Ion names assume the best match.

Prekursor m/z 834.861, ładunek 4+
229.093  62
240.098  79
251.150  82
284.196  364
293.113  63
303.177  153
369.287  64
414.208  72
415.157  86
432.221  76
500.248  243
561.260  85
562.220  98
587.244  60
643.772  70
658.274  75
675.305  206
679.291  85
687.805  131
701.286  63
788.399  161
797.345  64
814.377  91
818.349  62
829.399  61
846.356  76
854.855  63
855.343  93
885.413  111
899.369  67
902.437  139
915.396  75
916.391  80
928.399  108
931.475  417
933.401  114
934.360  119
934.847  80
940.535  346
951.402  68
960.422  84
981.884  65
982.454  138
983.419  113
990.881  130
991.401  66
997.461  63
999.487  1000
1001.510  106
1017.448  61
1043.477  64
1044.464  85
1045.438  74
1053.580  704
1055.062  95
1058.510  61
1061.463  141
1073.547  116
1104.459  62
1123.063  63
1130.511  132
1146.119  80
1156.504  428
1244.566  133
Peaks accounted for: 999.487 [y8]; 500.248 [y8(2+)]; 675.305 [y5]; 788.399 [y6]; 303.177 [y2]; 1061.463 [b9]; 902.437 [y7]; 982.454 [y8-NH3]; 1244.566 [y10]; 1130.511 [y9]; 687.805 [b12(2+)]; 933.401 [b8]; 885.413 [y7-NH3]; 562.220 [b5]; 415.157 [b4]; 561.260 [y4]; 679.291 [b12-NH3(2+)]; 916.391 [b8-NH3]; 432.221 [y3]; 915.396 [b8-H2O]; 658.274 [y5-NH3]; 414.208 [y3-H2O]; 643.772 [b11-NH3(2+)]; 899.369 [y14-H2O(2+)]; 981.884 [b16-NH3(2+)]; 229.093 [internal NN]; 818.349 [y13-NH3(2+)]; 1017.448 [y16(2+)]
Hits:
* ADNNFNKEQQNAFYEILNMPNLNEEQR with an iron(III) ion in place of three protons (+52.911 Da); the site is not settled (strong)
Taxon: Staphylococcus aureus

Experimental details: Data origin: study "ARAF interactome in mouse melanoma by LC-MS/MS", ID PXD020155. Species sampled: Mus musculus. Experimental condition: strain: NRAS-mutated mouse melanoma cells; material: cultured melanoma cells; medium: HAM F-12 with 10% fetal bovine serum; extract: anti-ARAF immunoprecipitation, on-bead tryptic digest. Digest: trypsin. MS instrument: Q Exactive HF-X | fragmentation: HCD.